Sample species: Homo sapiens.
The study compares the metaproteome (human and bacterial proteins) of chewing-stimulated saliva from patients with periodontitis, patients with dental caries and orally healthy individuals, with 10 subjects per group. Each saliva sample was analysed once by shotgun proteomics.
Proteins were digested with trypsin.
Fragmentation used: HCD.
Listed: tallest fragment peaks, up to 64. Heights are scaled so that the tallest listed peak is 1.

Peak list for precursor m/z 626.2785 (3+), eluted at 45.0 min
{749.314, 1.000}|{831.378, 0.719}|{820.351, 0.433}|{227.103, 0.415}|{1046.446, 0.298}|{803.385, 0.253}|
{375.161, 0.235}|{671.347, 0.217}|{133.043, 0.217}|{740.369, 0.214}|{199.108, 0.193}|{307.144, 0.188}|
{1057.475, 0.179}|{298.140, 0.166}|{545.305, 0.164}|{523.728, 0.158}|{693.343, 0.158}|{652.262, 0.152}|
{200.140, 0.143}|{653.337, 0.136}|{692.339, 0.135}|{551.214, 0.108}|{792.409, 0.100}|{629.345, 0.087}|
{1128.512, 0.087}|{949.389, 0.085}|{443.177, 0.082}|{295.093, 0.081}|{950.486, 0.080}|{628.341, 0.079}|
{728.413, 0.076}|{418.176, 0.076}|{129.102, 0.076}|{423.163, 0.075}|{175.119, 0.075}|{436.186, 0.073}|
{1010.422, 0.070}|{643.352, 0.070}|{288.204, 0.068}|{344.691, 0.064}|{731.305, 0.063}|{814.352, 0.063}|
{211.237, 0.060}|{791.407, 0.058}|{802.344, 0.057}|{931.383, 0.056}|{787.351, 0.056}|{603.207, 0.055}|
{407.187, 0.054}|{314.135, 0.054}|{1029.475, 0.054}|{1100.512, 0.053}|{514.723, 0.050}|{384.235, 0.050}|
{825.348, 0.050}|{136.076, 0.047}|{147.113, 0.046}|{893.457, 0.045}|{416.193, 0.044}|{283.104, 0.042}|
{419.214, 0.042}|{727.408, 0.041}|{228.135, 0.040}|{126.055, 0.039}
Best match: NLREGTC[Carbamidomethyl]PEAPTDEC[Carbamidomethyl]K
Probability: 0.99
Also possible: n/a
Error: +2.4 ppm
Explained intensity: 77%
Cleavages seen: 12 of 15
Protein: Serotransferrin (TF, P02787)
Ions assigned:
- y6, 749.31
- b7, 831.38
- y7, 820.35
- internal PE, 227.10
- y9, 1046.45
- a7, 803.39
- y6^2, 375.16
- b6, 671.35
- immonium C(cam), 133.04
- internal PT, 199.11
- y2, 307.14
- b9, 1057.48
- internal PEA, 298.14
- y9^2, 523.73
- y5, 652.26
- a2, 200.14
- b6-18, 653.34
- y4, 551.21
- b10, 1128.51
- y8, 949.39
- internal PTDE, 443.18
- y3-18, 418.18
- y1-18, 129.10
- y3, 436.19
- a6, 643.35
- y6-18, 731.31
- b7-17, 814.35
- y7-18, 802.34
- y8-18, 931.38
- internal PTDEC[Carbamidomethyl], 603.21
- b7-18^2, 407.19
- internal PTD, 314.14
- a9, 1029.48
- a10, 1100.51
- y9-18^2, 514.72
- b3, 384.24
- y14^2, 825.35
- y1, 147.11
- b7^2, 416.19
- b2, 228.14